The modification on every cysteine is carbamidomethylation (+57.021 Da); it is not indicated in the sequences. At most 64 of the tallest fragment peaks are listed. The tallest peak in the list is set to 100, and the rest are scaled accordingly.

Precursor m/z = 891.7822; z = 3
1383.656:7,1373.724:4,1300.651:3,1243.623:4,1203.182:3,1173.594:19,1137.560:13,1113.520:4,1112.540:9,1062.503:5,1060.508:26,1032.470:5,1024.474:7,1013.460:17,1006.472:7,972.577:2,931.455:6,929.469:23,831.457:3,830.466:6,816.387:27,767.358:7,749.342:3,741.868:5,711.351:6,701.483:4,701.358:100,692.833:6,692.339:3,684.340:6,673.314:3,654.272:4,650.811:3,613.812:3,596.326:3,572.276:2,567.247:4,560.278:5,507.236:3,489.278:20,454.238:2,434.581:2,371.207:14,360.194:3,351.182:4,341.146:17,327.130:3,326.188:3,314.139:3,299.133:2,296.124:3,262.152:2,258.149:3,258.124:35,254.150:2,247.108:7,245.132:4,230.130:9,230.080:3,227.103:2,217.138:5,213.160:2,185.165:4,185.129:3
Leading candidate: WALPGADPESIYTVLMIDPDNLSR
Est. probability: 99%
Formula: C120H185N29O38S
Intensity explained: 71%
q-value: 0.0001
Precursor neutral mass: 2672.325 Da
Marked peaks: y2 = 262.152, y4 = 489.278, y6 = 701.358, y6²⁺ = 351.182, y7 = 816.387, y8 = 929.469, y9 = 1060.508, y10 = 1173.594, y12 = 1373.724, b2 = 258.124, b3 = 371.207, b6 = 596.326, b7 = 711.351, b10 = 1024.474, b11 = 1137.560, y6-NH3 = 684.340, b10-H2O = 1006.472, b13-H2O = 1383.656, a2 = 230.130, internal-AL = 185.129, internal-VL-CO = 185.165, internal-VL = 213.160, internal-LM-CO = 217.138, internal-PE = 227.103, internal-LM = 245.132, internal-PDN = 327.130, internal-PGAD = 341.146

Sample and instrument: The enzyme used for digestion was trypsin. Spectra were acquired by HCD fragmentation.